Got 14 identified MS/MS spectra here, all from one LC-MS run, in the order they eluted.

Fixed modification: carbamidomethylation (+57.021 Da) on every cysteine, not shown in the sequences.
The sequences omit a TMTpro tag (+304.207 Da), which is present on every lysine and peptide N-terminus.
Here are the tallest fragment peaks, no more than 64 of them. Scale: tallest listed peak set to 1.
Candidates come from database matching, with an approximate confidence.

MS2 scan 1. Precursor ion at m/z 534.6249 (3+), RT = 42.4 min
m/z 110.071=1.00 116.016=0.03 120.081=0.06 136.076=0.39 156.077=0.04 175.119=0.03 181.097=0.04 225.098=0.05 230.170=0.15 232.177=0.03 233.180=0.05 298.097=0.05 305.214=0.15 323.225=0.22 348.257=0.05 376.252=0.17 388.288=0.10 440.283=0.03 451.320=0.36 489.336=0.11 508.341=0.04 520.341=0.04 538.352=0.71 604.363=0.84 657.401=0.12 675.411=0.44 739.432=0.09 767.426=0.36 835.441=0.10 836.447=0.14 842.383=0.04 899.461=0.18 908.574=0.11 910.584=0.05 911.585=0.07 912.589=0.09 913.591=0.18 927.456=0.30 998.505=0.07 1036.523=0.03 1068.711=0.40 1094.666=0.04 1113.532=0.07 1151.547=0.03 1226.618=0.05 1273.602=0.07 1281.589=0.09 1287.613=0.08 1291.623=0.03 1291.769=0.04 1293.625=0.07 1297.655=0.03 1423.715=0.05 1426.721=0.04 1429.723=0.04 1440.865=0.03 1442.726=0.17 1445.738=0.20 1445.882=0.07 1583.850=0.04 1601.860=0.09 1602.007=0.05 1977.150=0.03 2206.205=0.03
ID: ALDYCHSK (near certain)
Modified residues: only the fixed ones
Calculated monoisotopic mass: 1600.8529 Da
Error: +0.0 ppm
Share of listed intensity explained: 65%
Protein match: Casein kinase II subunit alpha (Csnk2a2, F7FH41)
Observed mass: 1600.853 Da
Assignments: 451.32 -> y1, 538.35 -> y2, 675.41 -> y3, 835.44 -> y4, 998.51 -> y5, 1113.53 -> y6, 1226.62 -> y7, 376.25 -> b1, 489.34 -> b2, 604.36 -> b3, 767.43 -> b4, 927.46 -> b5, 1151.55 -> b7, 520.34 -> y2-H2O, 657.40 -> y3-H2O, 348.26 -> a1, 739.43 -> a4, 899.46 -> a5, 1601.86 -> parent, 225.10 -> int(HS), 298.10 -> int(CH), 110.07 -> imm. H, 136.08 -> imm. Y, 305.21 -> tag ion

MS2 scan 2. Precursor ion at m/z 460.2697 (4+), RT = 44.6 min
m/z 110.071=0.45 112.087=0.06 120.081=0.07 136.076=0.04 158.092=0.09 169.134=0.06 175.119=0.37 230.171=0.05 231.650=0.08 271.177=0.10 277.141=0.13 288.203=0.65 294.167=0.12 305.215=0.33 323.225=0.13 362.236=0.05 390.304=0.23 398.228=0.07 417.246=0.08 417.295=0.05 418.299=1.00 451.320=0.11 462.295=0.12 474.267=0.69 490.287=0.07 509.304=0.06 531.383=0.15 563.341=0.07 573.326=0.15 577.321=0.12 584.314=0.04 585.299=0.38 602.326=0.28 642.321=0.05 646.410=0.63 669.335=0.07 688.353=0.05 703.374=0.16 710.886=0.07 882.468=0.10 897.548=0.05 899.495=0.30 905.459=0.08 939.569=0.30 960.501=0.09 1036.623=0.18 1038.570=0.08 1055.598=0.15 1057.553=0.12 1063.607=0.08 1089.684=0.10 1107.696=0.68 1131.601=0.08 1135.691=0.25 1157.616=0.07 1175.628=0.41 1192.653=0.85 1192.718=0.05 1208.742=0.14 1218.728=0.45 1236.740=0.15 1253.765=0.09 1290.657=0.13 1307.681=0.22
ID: LLDHRPVTQGEIR (near certain)
Modified residues: only the fixed ones
Calculated monoisotopic mass: 1837.0495 Da
Error: +0.1 ppm
Share of listed intensity explained: 82%
Protein match: Biogenesis of lysosome-related organelles complex 1 subunit 5 (Bloc1s5, B2GV52)
Observed mass: 1837.050 Da
Assignments: 175.12 -> y1, 288.20 -> y2, 417.25 -> y3, 474.27 -> y4, 602.33 -> y5, 703.37 -> y6, 899.50 -> y8, 1055.60 -> y9, 1192.65 -> y10, 398.23 -> y10^3, 1307.68 -> y11, 710.89 -> y12^2, 418.30 -> b1, 531.38 -> b2, 646.41 -> b3, 939.57 -> b5, 1036.62 -> b6, 1135.69 -> b7, 1236.74 -> b8, 158.09 -> y1-NH3, 271.18 -> y2-NH3, 584.31 -> y5-H2O, 585.30 -> y5-NH3, 882.47 -> y8-NH3, 1038.57 -> y9-NH3, 1175.63 -> y10-NH3, 1290.66 -> y11-NH3, 1218.73 -> b8-H2O, 390.30 -> a1, 1107.70 -> a7, 1208.74 -> a8, 294.17 -> int(HR), 490.29 -> int(HRPV), 110.07 -> imm. H, 112.09 -> imm. R-NH3, 305.22 -> tag ion

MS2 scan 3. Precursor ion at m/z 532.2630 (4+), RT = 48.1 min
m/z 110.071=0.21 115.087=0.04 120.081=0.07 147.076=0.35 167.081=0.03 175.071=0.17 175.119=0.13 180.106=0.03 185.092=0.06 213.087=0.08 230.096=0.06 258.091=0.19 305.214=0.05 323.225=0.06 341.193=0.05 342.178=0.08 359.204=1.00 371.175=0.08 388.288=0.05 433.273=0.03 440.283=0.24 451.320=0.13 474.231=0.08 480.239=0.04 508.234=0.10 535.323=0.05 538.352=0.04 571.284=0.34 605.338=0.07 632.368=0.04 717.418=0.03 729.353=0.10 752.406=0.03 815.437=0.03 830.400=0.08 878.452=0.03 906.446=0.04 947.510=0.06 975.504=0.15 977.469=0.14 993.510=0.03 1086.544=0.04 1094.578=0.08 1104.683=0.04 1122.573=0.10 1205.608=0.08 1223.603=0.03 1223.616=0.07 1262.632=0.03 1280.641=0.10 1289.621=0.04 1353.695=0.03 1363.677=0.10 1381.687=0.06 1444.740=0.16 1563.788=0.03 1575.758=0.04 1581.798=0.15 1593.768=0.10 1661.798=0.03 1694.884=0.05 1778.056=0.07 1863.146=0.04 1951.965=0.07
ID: SSPCIHYFTGTPDPSR (very likely)
Modified residues: only the fixed ones
Calculated monoisotopic mass: 2125.0223 Da
Error: +0.3 ppm
Share of listed intensity explained: 41%
Protein match: Secernin-1 (Scrn1, Q6AY84)
Observed mass: 2125.023 Da
Assignments: 175.12 -> y1, 359.20 -> y3, 180.11 -> y3^2, 474.23 -> y4, 571.28 -> y5, 729.35 -> y7, 830.40 -> y8, 977.47 -> y9, 341.19 -> y3-H2O, 342.18 -> y3-NH3, 371.18 -> int(PCI), 508.23 -> int(PCIH), 110.07 -> imm. H, 120.08 -> imm. F, 305.21 -> tag ion

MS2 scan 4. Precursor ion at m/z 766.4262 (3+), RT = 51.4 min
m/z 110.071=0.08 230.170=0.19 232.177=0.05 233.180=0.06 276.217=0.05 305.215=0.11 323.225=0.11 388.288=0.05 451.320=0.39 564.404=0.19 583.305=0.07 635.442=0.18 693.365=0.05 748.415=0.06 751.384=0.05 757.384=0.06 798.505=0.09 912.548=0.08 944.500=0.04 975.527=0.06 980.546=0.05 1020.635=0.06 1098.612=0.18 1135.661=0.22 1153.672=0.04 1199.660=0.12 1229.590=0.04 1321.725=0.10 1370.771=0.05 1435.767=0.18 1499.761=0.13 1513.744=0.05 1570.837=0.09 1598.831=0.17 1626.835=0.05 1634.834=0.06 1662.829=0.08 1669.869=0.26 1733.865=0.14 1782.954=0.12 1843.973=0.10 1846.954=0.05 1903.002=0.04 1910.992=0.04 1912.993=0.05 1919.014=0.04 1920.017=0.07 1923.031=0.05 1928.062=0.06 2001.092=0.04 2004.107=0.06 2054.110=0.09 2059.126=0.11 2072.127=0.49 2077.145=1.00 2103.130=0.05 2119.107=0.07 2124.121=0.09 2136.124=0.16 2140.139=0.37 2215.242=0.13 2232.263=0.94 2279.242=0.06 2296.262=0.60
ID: M[+15.9949]KAEDGENYAIK (near certain)
Modified residues: oxidation on M1
Calculated monoisotopic mass: 2296.2555 Da
Error: +0.6 ppm
Share of listed intensity explained: 33%
Observed mass: 2296.257 Da
Assignments: 451.32 -> y1, 564.40 -> y2, 635.44 -> y3, 798.51 -> y4, 912.55 -> y5, 1098.61 -> y7, 1199.66 -> b5, 693.37 -> b7^2, 1499.76 -> b8, 1662.83 -> b9, 1733.87 -> b10, 1846.95 -> b11, 1020.64 -> b4-CH4SO, 1135.66 -> b5-CH4SO, 1321.73 -> b7-CH4SO, 1435.77 -> b8-CH4SO, 1598.83 -> b9-CH4SO, 1669.87 -> b10-CH4SO, 1782.95 -> b11-CH4SO, 1634.83 -> a9, 305.22 -> tag ion

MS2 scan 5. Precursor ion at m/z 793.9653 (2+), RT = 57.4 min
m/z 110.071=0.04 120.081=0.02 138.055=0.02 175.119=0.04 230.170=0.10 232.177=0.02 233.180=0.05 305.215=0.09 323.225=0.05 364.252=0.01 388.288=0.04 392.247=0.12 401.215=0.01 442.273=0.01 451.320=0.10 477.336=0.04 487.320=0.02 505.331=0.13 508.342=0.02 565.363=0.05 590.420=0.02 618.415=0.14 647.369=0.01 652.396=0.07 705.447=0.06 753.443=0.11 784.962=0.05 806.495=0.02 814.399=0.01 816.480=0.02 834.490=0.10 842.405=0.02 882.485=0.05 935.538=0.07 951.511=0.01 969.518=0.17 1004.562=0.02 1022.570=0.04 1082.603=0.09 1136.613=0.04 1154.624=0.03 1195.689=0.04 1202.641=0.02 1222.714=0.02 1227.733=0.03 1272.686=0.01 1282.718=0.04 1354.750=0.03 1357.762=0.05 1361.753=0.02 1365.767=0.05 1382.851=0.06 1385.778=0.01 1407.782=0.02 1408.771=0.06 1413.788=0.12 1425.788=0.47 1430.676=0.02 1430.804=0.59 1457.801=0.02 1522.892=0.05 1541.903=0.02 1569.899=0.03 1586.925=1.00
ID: SIISETSNK (near certain)
Modified residues: only the fixed ones
Calculated monoisotopic mass: 1585.9172 Da
Error: -0.7 ppm
Share of listed intensity explained: 54%
Observed mass: 1585.916 Da
Assignments: 451.32 -> y1, 565.36 -> y2, 652.40 -> y3, 753.44 -> y4, 882.49 -> y5, 969.52 -> y6, 1082.60 -> y7, 1195.69 -> y8, 392.25 -> b1, 505.33 -> b2, 618.42 -> b3, 705.45 -> b4, 834.49 -> b5, 935.54 -> b6, 1022.57 -> b7, 1136.61 -> b8, 951.51 -> y6-H2O, 487.32 -> b2-H2O, 816.48 -> b5-H2O, 1004.56 -> b7-H2O, 364.25 -> a1, 477.34 -> a2, 590.42 -> a3, 806.50 -> a5, 784.96 -> parent-H2O^2, 1586.93 -> parent, 305.22 -> tag ion

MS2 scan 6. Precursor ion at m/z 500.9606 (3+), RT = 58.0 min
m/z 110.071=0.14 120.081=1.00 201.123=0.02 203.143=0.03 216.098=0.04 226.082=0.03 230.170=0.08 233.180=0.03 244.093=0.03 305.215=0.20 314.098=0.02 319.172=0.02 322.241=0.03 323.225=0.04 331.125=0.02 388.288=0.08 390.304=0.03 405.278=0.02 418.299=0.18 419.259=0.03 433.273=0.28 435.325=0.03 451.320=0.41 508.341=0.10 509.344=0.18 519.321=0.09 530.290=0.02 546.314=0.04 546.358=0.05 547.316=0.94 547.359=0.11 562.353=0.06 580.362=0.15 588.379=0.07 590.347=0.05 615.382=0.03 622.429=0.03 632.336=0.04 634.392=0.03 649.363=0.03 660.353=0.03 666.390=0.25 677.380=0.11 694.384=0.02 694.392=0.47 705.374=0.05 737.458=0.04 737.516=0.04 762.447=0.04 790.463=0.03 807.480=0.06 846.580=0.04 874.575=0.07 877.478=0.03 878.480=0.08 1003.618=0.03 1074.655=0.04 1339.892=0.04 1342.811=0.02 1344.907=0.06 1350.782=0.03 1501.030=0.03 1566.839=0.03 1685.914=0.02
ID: QNFINEK (near certain)
Modified residues: only the fixed ones
Calculated monoisotopic mass: 1499.8593 Da
Error: +0.4 ppm
Share of listed intensity explained: 57%
Protein match: receptor protein serine/threonine kinase (Bmpr2, F1LQC5)
Observed mass: 1499.860 Da
Assignments: 451.32 -> y1, 580.36 -> y2, 433.27 -> b1, 547.32 -> b2, 694.38 -> b3, 562.35 -> y2-H2O, 677.38 -> y3-NH3, 790.46 -> y4-NH3, 530.29 -> b2-NH3, 405.28 -> a1, 519.32 -> a2, 666.39 -> a3, 216.10 -> int(NE-CO), 226.08 -> int(NE-H2O), 244.09 -> int(NE), 120.08 -> imm. F, 305.22 -> tag ion

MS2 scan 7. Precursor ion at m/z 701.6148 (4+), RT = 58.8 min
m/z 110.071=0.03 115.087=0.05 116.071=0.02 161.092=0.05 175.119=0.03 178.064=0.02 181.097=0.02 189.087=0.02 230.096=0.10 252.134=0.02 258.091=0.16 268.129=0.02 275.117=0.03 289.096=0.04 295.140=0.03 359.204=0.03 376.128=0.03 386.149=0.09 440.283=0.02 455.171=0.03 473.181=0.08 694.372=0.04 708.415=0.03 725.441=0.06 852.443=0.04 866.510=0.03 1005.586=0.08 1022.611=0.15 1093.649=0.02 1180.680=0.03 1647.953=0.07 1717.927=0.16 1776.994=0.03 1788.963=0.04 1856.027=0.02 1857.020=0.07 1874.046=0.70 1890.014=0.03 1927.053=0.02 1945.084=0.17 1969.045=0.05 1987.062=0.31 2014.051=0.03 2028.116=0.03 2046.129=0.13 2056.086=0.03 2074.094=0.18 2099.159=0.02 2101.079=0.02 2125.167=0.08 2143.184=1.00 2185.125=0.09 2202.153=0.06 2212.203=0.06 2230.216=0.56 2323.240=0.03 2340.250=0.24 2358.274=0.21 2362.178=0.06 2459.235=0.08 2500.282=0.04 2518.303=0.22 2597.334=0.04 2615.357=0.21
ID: TSPCQSPTAPEYSAPSLPIRPSR (very likely)
Modified residues: only the fixed ones
Calculated monoisotopic mass: 2802.4295 Da
Error: +0.2 ppm
Share of listed intensity explained: 7%
Protein match: Synaptojanin-1 (Synj1, Q62910)
Observed mass: 2802.430 Da
Assignments: 175.12 -> y1, 359.20 -> y3, 725.44 -> y6, 1022.61 -> y9, 1093.65 -> y10, 1180.68 -> y11, 708.42 -> y6-NH3, 1005.59 -> y9-NH3

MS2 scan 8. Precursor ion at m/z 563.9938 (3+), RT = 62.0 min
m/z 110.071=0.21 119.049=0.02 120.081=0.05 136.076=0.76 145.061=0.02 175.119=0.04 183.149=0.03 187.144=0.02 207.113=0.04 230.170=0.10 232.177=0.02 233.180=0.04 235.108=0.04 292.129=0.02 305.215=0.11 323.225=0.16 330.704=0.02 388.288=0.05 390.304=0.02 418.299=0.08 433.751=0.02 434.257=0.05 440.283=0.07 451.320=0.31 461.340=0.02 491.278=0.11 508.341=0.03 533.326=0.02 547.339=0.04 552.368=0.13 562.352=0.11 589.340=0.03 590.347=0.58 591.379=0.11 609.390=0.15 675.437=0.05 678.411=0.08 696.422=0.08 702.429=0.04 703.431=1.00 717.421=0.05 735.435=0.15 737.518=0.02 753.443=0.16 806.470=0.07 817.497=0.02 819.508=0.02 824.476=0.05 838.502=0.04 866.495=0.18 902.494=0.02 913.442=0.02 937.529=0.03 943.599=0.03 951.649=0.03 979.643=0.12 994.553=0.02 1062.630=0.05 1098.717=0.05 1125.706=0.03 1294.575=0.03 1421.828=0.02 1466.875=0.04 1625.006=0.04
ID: EGVLYAGSGTK (near certain)
Modified residues: only the fixed ones
Calculated monoisotopic mass: 1688.9594 Da
Error: +0.1 ppm
Share of listed intensity explained: 72%
Protein match: DNA-binding protein SMUBP-2 (Ighmbp2, Q9EQN5)
Observed mass: 1688.960 Da
Assignments: 451.32 -> y1, 552.37 -> y2, 609.39 -> y3, 696.42 -> y4, 753.44 -> y5, 824.48 -> y6, 434.26 -> b1, 491.28 -> b2, 590.35 -> b3, 703.43 -> b4, 866.50 -> b5, 937.53 -> b6, 994.55 -> b7, 591.38 -> y3-H2O, 678.41 -> y4-H2O, 735.44 -> y5-H2O, 806.47 -> y6-H2O, 562.35 -> a3, 675.44 -> a4, 838.50 -> a5, 145.06 -> int(GS), 207.11 -> int(YA-CO), 235.11 -> int(YA), 292.13 -> int(YAG), 136.08 -> imm. Y, 305.22 -> tag ion

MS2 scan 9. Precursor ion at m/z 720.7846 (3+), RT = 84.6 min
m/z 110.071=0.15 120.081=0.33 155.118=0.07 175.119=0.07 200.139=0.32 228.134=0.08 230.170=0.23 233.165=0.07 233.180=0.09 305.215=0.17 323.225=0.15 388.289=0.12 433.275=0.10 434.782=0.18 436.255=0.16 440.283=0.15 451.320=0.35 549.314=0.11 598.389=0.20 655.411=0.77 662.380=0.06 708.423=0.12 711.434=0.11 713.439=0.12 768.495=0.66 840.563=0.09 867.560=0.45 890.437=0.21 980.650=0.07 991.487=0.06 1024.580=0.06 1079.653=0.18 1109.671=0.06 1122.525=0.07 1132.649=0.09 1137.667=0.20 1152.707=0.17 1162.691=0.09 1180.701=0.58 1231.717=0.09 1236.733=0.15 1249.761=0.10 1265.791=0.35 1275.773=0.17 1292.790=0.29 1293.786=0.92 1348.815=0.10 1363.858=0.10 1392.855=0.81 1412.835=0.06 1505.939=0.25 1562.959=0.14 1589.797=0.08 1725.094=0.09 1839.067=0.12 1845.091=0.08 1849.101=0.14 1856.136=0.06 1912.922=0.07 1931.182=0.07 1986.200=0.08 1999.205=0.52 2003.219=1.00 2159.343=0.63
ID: MKPNTLVLGFK (near certain)
Modified residues: only the fixed ones
Calculated monoisotopic mass: 2159.3322 Da
Error: -0.1 ppm
Share of listed intensity explained: 54%
Observed mass: 2159.332 Da
Assignments: 451.32 -> y1, 598.39 -> y2, 655.41 -> y3, 768.50 -> y4, 867.56 -> y5, 980.65 -> y6, 1292.79 -> y9, 1725.09 -> y10, 436.26 -> b1, 434.78 -> b2^2, 1079.65 -> b4, 1180.70 -> b5, 1293.79 -> b6, 1392.86 -> b7, 1505.94 -> b8, 1562.96 -> b9, 1162.69 -> b5-H2O, 1275.77 -> b6-H2O, 840.56 -> a2, 1152.71 -> a5, 1265.79 -> a6, 120.08 -> imm. F, 305.22 -> tag ion

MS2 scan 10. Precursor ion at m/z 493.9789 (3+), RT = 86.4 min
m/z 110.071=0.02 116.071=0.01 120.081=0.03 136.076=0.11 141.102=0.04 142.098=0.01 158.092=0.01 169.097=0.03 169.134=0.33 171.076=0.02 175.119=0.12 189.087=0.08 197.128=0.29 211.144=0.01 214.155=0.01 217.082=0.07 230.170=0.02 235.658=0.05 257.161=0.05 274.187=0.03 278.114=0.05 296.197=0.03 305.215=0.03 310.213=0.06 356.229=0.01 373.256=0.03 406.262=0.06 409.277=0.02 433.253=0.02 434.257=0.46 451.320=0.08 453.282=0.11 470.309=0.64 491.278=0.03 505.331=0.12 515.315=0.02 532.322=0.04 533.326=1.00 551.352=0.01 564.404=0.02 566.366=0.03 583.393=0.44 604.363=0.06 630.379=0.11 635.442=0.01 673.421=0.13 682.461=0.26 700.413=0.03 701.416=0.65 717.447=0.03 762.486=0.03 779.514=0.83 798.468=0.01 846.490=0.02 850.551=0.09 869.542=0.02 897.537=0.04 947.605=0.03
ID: EVPAPVLPVVR (near certain)
Modified residues: only the fixed ones
Calculated monoisotopic mass: 1478.9145 Da
Error: +0.2 ppm
Share of listed intensity explained: 88%
Protein match: Ubiquitin carboxyl-terminal hydrolase 39 (Usp39, A6IAA2)
Observed mass: 1478.915 Da
Assignments: 175.12 -> y1, 274.19 -> y2, 373.26 -> y3, 470.31 -> y4, 235.66 -> y4^2, 583.39 -> y5, 682.46 -> y6, 779.51 -> y7, 850.55 -> y8, 947.61 -> y9, 434.26 -> b1, 533.33 -> b2, 630.38 -> b3, 701.42 -> b4, 798.47 -> b5, 897.54 -> b6, 158.09 -> y1-NH3, 257.16 -> y2-NH3, 356.23 -> y3-NH3, 453.28 -> y4-NH3, 566.37 -> y5-NH3, 762.49 -> y7-NH3, 515.32 -> b2-H2O, 406.26 -> a1, 505.33 -> a2, 673.42 -> a4, 869.54 -> a6, 141.10 -> int(PA-CO), 169.10 -> int(PA), 169.13 -> int(VP-CO), 197.13 -> int(VP), 211.14 -> int(LP), 296.20 -> int(PVV), 310.21 -> int(PVL), 305.22 -> tag ion

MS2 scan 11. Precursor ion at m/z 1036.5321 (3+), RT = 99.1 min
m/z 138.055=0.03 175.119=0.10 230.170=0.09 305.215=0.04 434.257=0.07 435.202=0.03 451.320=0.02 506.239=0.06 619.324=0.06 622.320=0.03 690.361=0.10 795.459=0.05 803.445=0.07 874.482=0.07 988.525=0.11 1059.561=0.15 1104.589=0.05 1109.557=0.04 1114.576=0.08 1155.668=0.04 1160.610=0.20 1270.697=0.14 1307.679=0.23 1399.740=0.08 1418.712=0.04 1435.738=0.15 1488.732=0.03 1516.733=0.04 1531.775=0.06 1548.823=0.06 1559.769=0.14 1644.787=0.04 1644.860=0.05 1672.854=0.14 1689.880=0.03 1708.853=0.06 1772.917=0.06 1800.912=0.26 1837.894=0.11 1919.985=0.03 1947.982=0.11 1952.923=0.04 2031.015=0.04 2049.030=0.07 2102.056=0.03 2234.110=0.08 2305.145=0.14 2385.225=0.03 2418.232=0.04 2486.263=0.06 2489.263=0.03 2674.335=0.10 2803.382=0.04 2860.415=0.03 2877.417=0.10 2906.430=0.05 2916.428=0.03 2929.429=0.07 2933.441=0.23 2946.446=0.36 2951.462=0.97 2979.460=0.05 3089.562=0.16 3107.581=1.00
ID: EGMTKDECLQFTANALALAMER (near certain)
Modified residues: only the fixed ones
Calculated monoisotopic mass: 3106.5747 Da
Error: -0.1 ppm
Share of listed intensity explained: 64%
Observed mass: 3106.574 Da
Assignments: 175.12 -> y1, 435.20 -> y3, 506.24 -> y4, 619.32 -> y5, 690.36 -> y6, 803.45 -> y7, 874.48 -> y8, 988.53 -> y9, 1059.56 -> y10, 1160.61 -> y11, 1307.68 -> y12, 1435.74 -> y13, 1548.82 -> y14, 1708.85 -> y15, 1837.89 -> y16, 1952.92 -> y17, 2385.23 -> y18, 2486.26 -> y19, 2674.34 -> y21, 434.26 -> b1, 622.32 -> b3, 1155.67 -> b5, 1270.70 -> b6, 1399.74 -> b7, 1559.77 -> b8, 1672.85 -> b9, 1800.91 -> b10, 1947.98 -> b11, 2049.03 -> b12, 2234.11 -> b14, 2305.15 -> b15, 2418.23 -> b16, 2489.26 -> b17, 1418.71 -> y13-NH3, 2031.02 -> b12-H2O, 2102.06 -> b13-H2O, 2916.43 -> b21-NH3, 1531.78 -> a8, 1644.86 -> a9, 1772.92 -> a10, 1919.99 -> a11, 3107.58 -> parent, 305.22 -> tag ion

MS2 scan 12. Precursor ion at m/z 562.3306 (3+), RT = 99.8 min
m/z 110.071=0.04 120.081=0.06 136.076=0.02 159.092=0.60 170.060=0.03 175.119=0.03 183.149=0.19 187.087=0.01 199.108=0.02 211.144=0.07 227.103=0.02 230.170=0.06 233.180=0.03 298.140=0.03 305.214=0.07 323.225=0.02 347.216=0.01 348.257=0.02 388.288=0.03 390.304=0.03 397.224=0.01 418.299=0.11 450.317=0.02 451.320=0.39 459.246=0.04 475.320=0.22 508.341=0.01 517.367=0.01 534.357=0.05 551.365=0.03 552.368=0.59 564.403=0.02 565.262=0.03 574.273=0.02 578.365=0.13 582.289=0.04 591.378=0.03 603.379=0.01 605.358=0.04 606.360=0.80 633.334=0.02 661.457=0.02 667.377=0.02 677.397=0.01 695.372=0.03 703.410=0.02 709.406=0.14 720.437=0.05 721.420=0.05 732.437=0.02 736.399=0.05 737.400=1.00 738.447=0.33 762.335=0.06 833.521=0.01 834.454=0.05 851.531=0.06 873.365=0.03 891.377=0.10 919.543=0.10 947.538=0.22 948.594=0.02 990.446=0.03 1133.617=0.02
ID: LGMMPLWTK (near certain)
Modified residues: only the fixed ones
Calculated monoisotopic mass: 1683.9701 Da
Error: -0.1 ppm
Share of listed intensity explained: 82%
Observed mass: 1683.970 Da
Assignments: 451.32 -> y1, 552.37 -> y2, 738.45 -> y3, 851.53 -> y4, 418.30 -> b1, 475.32 -> b2, 606.36 -> b3, 737.40 -> b4, 834.45 -> b5, 947.54 -> b6, 1133.62 -> b7, 534.36 -> y2-H2O, 720.44 -> y3-H2O, 721.42 -> y3-NH3, 833.52 -> y4-H2O, 390.30 -> a1, 578.37 -> a3, 709.41 -> a4, 919.54 -> a6, 183.15 -> int(PL-CO), 211.14 -> int(PL), 397.22 -> int(PLW), 159.09 -> imm. W, 305.21 -> tag ion

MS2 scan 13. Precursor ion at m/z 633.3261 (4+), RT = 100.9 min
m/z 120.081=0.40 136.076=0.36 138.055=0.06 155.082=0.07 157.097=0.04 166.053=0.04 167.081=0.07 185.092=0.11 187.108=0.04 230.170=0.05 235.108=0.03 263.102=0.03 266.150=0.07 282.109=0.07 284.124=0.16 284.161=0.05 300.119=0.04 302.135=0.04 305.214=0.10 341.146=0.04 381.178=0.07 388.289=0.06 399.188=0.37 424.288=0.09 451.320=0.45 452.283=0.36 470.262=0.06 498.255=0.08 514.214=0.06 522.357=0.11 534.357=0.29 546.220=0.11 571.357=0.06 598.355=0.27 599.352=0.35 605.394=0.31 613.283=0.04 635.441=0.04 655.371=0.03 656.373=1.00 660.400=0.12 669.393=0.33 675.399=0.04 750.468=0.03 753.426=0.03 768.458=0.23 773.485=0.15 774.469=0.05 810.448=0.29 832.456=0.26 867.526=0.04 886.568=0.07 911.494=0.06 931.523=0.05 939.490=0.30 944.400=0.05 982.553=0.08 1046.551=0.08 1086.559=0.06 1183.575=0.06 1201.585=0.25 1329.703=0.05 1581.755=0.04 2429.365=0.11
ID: FFGPGEFDPSVDVYAM[+15.9949]K (near certain)
Modified residues: oxidation on M16
Calculated monoisotopic mass: 2529.2747 Da
Error: +0.2 ppm
Share of listed intensity explained: 86%
Protein match: Phosphatidylinositol 5-phosphate 4-kinase type-2 beta (Pip4k2b, O88377)
Observed mass: 2529.275 Da
Assignments: 451.32 -> y1, 598.36 -> y2, 669.39 -> y3, 832.46 -> y4, 931.52 -> y5, 1046.55 -> y6, 1329.70 -> y9, 452.28 -> b1, 599.35 -> b2, 656.37 -> b3, 753.43 -> b4, 810.45 -> b5, 939.49 -> b6, 1086.56 -> b7, 1201.59 -> b8, 534.36 -> y2-CH4SO, 605.39 -> y3-CH4SO, 768.46 -> y4-CH4SO, 867.53 -> y5-CH4SO, 982.55 -> y6-CH4SO, 1183.58 -> b8-H2O, 1581.76 -> b12-H2O, 424.29 -> a1, 571.36 -> a2, 911.49 -> a6, 155.08 -> int(GP), 157.10 -> int(PS-CO), 167.08 -> int(PS-H2O), 185.09 -> int(PS), 187.11 -> int(SV), 235.11 -> int(YA), 263.10 -> int(FD), 266.15 -> int(PSV-H2O), 282.11 -> int(DPS-H2O), 284.12 -> int(PGE), 284.16 -> int(PSV), 300.12 -> int(DPS), 302.14 -> int(SVD), 341.15 -> int(GPGE), 399.19 -> int(DPSV), 498.26 -> int(PSVDV), 546.22 -> int(PGEFD), 120.08 -> imm. F, 136.08 -> imm. Y, 305.21 -> tag ion

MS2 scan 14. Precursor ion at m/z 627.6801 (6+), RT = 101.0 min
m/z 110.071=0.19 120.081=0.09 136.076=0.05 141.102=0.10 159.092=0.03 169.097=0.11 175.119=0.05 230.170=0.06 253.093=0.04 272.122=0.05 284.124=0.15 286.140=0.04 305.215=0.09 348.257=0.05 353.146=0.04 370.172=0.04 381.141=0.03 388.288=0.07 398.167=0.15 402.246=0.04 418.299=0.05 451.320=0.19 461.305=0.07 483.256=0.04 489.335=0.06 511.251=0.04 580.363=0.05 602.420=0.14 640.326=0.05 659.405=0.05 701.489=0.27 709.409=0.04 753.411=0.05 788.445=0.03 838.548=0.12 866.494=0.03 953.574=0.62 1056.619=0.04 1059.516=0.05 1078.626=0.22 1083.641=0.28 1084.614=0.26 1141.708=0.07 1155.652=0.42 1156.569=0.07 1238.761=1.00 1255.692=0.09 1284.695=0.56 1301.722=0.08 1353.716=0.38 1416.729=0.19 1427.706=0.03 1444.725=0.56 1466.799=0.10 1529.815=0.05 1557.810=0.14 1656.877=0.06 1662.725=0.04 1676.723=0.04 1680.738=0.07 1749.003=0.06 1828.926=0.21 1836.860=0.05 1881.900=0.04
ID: LALVHDMAECIVGDIAPADNIPKEEK (near certain)
Modified residues: only the fixed ones
Calculated monoisotopic mass: 3760.0361 Da
Error: +0.2 ppm
Share of listed intensity explained: 73%
Observed mass: 3760.037 Da
Assignments: 451.32 -> y1, 580.36 -> y2, 709.41 -> y3, 1141.71 -> y4, 1238.76 -> y5, 1749.00 -> y10, 418.30 -> b1, 489.34 -> b2, 602.42 -> b3, 701.49 -> b4, 838.55 -> b5, 953.57 -> b6, 1084.61 -> b7, 1155.65 -> b8, 1284.70 -> b9, 1444.73 -> b10, 1557.81 -> b11, 1656.88 -> b12, 1828.93 -> b14, 866.49 -> y10-NH3^2, 1056.62 -> a7, 1416.73 -> a10, 1529.82 -> a11, 141.10 -> int(AP-CO), 169.10 -> int(AP), 253.09 -> int(HD), 272.12 -> int(VGD), 284.12 -> int(PAD), 286.14 -> int(GDI), 398.17 -> int(PADN), 511.25 -> int(PADNI), 659.41 -> int(PKE), 788.45 -> int(PKEE), 110.07 -> imm. H, 305.22 -> tag ion

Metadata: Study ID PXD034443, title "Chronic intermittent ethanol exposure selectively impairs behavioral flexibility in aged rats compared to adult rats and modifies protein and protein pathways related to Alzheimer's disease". Taxonomy: Rattus norvegicus. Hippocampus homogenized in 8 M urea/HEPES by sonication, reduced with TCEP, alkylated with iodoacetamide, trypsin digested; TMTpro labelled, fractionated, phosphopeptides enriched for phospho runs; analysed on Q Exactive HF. Experimental condition: material: hippocampus; time: young adult (8 weeks old at start); tmt mix: ethanol gavage and water gavage rats; fraction: 5. Proteins were subjected to digestion with trypsin. The experiment used Q Exactive HF as its mass spectrometer.